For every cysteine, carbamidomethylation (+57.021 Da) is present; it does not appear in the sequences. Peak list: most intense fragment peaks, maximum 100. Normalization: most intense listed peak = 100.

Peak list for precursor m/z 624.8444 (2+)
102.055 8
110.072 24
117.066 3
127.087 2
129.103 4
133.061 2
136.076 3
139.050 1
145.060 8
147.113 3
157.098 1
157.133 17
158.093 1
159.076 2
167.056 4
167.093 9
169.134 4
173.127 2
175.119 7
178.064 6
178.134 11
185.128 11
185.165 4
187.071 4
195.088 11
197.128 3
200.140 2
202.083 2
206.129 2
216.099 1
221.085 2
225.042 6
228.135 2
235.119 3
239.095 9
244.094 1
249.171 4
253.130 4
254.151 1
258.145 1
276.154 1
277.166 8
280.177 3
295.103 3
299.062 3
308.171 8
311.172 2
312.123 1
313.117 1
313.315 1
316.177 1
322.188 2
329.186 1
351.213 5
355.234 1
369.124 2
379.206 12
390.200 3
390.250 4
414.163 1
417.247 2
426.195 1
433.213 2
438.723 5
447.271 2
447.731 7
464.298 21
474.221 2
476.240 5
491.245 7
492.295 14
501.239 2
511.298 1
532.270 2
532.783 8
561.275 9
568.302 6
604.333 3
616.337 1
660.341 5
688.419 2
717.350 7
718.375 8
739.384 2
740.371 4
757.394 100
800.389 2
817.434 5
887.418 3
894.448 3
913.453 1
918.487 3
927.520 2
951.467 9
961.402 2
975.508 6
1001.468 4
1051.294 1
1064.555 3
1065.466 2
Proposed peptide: IALGHPVGASGNR (confidence 99%)
Monoisotopic mass: 1247.6735 Da
Precursor mass error: +0.6 ppm
Explained intensity: 64%
Bond coverage: 9 of 12
Peptide ends: one end was not made by the enzyme
Marked peaks:
175.119  y1
433.213  y4
561.275  y6
660.341  y7
757.394  y8
379.206  y8²⁺
894.448  y9
447.731  y9²⁺
951.467  y10
476.240  y10²⁺
1064.555  y11
532.783  y11²⁺
568.302  y12²⁺
185.128  b2
355.234  b4
492.295  b5
688.419  b7
158.093  y1-NH3
739.384  y8-H2O
740.371  y8-NH3
438.723  y9-H2O²⁺
157.133  a2
464.298  a5
616.337  p-NH3²⁺
117.066  internal-SG-CO
129.103  internal-VG-CO
145.060  internal-SG
157.098  internal-VG
159.076  internal-AS
167.093  internal-GH-CO
169.134  internal-PV-CO
195.088  internal-GH
197.128  internal-PV
216.099  internal-GAS
228.135  internal-VGA
235.119  internal-HP
254.151  internal-PVG
308.171  internal-LGH
110.072  imm. H

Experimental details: Proteolytic enzyme: trypsin. The peptide ions were fragmented by HCD; the mass spectrometer was Q Exactive HF.